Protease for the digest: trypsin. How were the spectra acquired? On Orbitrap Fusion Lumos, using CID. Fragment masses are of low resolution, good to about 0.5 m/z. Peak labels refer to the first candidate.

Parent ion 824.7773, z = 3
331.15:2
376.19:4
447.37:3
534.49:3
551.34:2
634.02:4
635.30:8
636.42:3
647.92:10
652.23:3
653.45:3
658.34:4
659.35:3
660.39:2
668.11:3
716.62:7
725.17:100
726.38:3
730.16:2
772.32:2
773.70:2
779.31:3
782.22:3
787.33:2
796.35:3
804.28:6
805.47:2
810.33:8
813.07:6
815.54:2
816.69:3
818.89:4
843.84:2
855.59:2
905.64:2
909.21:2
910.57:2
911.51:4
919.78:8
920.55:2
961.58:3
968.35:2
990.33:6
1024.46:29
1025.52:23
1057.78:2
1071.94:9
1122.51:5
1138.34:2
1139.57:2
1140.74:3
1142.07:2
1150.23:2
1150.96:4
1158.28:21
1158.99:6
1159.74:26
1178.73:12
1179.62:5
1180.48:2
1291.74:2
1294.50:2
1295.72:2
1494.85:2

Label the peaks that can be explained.
376.19	y1+ +K[+229.1629]
447.37	y2+ +A
635.30	y4+ +TS
1178.73	y9+
668.11	y10++ +R
725.17	y11++ +N
782.22	y12++ +D
1071.94	y18++
652.23	b4+
796.35	b6+ +SG
1024.46	b8+ +LD
647.92	b10++ +NR
919.78	b15++
804.28	y6-NH3+
818.89	parent-H2O+++
636.42	y4+ 13C
805.47	y6-NH3+ 13C
1025.52	b8+ 13C
1179.62	y9+ 13C

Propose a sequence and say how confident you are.
[+229.1629]-TYGTSGLDNRPLFGETSAK[+229.1629] - 99%